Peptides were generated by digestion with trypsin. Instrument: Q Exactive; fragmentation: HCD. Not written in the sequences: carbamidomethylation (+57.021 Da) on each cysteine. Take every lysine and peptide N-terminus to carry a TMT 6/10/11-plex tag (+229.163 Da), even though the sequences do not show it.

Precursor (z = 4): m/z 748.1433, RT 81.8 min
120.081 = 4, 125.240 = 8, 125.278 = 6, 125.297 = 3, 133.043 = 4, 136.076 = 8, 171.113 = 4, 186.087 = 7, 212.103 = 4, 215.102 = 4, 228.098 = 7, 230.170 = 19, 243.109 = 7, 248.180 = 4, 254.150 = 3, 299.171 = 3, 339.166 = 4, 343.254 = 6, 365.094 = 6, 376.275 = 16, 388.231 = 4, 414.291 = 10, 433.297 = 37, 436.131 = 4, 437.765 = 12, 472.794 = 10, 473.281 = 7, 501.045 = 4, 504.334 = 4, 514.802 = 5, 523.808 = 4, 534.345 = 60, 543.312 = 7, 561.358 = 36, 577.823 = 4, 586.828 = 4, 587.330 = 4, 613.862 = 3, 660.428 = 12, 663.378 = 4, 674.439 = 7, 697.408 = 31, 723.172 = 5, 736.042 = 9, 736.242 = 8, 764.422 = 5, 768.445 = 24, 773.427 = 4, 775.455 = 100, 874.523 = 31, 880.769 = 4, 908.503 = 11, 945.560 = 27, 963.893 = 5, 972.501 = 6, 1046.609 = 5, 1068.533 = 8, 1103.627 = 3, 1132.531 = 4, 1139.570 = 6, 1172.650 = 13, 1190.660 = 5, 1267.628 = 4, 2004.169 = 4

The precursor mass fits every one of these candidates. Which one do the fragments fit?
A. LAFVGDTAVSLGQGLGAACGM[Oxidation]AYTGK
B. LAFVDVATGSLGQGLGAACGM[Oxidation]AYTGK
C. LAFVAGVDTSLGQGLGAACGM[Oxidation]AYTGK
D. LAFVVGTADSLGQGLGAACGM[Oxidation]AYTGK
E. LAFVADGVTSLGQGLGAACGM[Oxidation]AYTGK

The answer is B. Matched b and y ions per candidate: 13 for A, 17 for B, 13 for C, 13 for D and 13 for E.

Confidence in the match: 99%
Fragment ions: [(376.275, "y1"), (433.297, "y2"), (534.345, "y3"), (697.408, "y4"), (768.445, "y5"), (972.501, "y7"), (1132.531, "y8"), (343.254, "b1"), (414.291, "b2"), (561.358, "b3"), (660.428, "b4"), (775.455, "b5"), (874.523, "b6"), (945.560, "b7"), (1046.609, "b8"), (1103.627, "b9"), (1190.660, "b10"), (908.503, "y7-64"), (1068.533, "y8-64"), (1139.570, "y9-64"), (1267.628, "y11-64"), (1172.650, "b10-18"), (171.113, "int(VA)"), (186.087, "int(GQ)"), (215.102, "int(VD)"), (243.109, "int(GQG)"), (299.171, "int(LGQ)"), (365.094, "int(CGM[Oxidation])"), (436.131, "int(ACGM[Oxidation])"), (120.081, "Imm-F"), (133.043, "Imm-C(cam)"), (136.076, "Imm-Y"), (230.170, "whole tag")]